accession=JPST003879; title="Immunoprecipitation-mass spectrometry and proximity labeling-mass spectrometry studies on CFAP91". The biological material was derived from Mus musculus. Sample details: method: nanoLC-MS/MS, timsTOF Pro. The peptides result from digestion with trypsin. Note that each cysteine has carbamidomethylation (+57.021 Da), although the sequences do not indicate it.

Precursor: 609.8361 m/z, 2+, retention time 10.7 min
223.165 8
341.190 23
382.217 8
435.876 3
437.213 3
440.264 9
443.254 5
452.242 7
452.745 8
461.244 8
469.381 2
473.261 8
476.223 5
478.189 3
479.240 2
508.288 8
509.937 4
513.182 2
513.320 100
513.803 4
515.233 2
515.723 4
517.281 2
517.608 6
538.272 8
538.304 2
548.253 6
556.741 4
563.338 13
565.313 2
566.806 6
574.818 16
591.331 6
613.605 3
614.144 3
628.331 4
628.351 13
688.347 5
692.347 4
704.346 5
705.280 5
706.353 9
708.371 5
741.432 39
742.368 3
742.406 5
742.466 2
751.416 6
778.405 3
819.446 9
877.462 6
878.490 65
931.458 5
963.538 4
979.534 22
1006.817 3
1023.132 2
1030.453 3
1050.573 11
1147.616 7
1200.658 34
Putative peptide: APATHLDPQLR (99%)
Modifications: none | Molecular formula: C53H87N17O16 | Monoisotopic mass: 1217.6517 Da | Precursor error: +4.9 ppm | Explained intensity: 53% | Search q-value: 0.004 | Specificity: one end was not made by the enzyme
Fragment assignments: 341.190: b4, 513.320: y4, 517.281: y9-NH3 2+, 565.313: y10-H2O 2+, 591.331: b6, 628.351: y5, 688.347: b7-H2O, 706.353: b7, 741.432: y6, 878.490: y7, 931.458: b9, 979.534: y8, 1050.573: y9, 1147.616: y10